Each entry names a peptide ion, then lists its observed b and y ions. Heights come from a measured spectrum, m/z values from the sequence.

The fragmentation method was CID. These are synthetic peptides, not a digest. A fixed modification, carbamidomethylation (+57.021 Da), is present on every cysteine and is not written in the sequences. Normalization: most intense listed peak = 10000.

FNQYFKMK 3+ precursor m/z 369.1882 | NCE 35
479.744 = 10000 y7 2+
480.226 = 5591 b7 2+
422.723 = 3245 y6 2+
414.706 = 1230 b6 2+
262.119 = 1108 b2
358.694 = 868 y5 2+
553.241 = 804 b4
553.317 = 804 y4
278.153 = 637 y2
406.248 = 632 y3
716.380 = 485 y5
147.113 = 454 y1
277.162 = 410 y4 2+
390.177 = 274 b3
700.309 = 120 b5
828.404 = 94 b6
203.628 = 90 y3 2+
959.444 = 2 b7

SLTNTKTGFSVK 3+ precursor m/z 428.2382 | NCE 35
541.796 = 10000 y10 2+
201.123 = 1493 b2
491.272 = 620 y9 2+
598.338 = 366 y11 2+
638.351 = 303 y6
537.303 = 289 y5
319.679 = 277 y6 2+
302.171 = 102 b3
434.250 = 96 y8 2+
480.282 = 81 y4
383.727 = 77 y7 2+
333.213 = 71 y3
475.751 = 65 b9 2+
323.182 = 60 b6 2+
373.706 = 55 b7 2+
568.801 = 51 b11 2+
517.262 = 33 b5
645.357 = 33 b6
402.217 = 31 b8 2+
147.113 = 30 y1
867.493 = 20 y8
240.644 = 20 y4 2+
269.155 = 16 y5 2+
766.446 = 12 y7
246.181 = 8 y2
746.404 = 7 b7
981.536 = 3 y9
167.110 = 2 y3 2+
803.426 = 2 b8
1037.526 = 1 b10

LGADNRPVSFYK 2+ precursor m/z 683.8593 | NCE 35
505.775 = 10000 y8 2+
1057.542 = 5737 b10
1220.606 = 5649 b11
627.317 = 4968 y11 2+
627.321 = 4968 b6
1010.542 = 3091 y8
740.398 = 3005 y6
823.442 = 2983 b8
544.277 = 2361 y4
310.176 = 2101 y2
910.474 = 1476 b9
598.807 = 1375 y10 2+
457.245 = 1207 y3
357.177 = 1040 b4
529.275 = 771 b10 2+
563.288 = 694 y9 2+
610.807 = 663 b11 2+
896.499 = 479 y7
1125.569 = 333 y9
455.741 = 213 b9 2+
724.374 = 142 b7
242.150 = 134 b3
643.345 = 132 y5
471.220 = 130 b5
1253.627 = 118 y11
1196.606 = 90 y10
412.225 = 79 b8 2+
362.690 = 63 b7 2+
314.164 = 35 b6 2+
448.753 = 27 y7 2+
370.703 = 18 y6 2+

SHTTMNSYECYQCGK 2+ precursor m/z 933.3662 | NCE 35
1308.498 = 10000 y10
1641.634 = 9658 y13
1194.455 = 8721 y9
1540.587 = 8696 y12
815.317 = 6289 y6
1107.423 = 6074 y8
1051.415 = 5288 b9
944.360 = 3877 y7
1439.539 = 3445 y11
672.277 = 3081 b6
1502.568 = 3005 b12
1374.509 = 2922 b11
655.287 = 2729 y5
326.146 = 2507 b3
558.234 = 2460 b5
364.165 = 2383 y3
492.223 = 2367 y4
759.309 = 2319 b7
922.372 = 1841 b8
860.313 = 1538 b14 2+
1211.446 = 1344 b10
1662.598 = 1068 b13
821.321 = 1002 y13 2+
427.194 = 953 b4
720.273 = 936 y11 2+
606.226 = 659 b10 2+
526.211 = 326 b9 2+
461.690 = 252 b8 2+
380.158 = 157 b7 2+
554.215 = 138 y8 2+
1719.620 = 95 b14

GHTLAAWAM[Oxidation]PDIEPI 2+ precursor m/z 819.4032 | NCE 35
1409.652 = 10000 b13
955.445 = 6138 b9
683.361 = 5327 y6
1280.609 = 3154 b12
705.330 = 1896 b13 2+
737.373 = 1870 b7
1087.513 = 1404 y9
808.410 = 1368 b8
551.294 = 1241 b6
901.434 = 1099 y8
753.856 = 782 b14 2+
358.197 = 595 y3
830.396 = 588 y7
640.808 = 574 b12 2+
1158.550 = 531 y10
1167.525 = 524 b11
480.257 = 362 b5
1229.587 = 297 y11
229.155 = 262 y2
584.266 = 212 b11 2+
409.219 = 170 b4
478.226 = 105 b9 2+
586.308 = 92 y5
1052.498 = 86 b10
471.281 = 71 y4
296.135 = 64 b3
1342.671 = 61 y12
526.753 = 51 b10 2+
1443.719 = 30 y13
1506.705 = 5 b14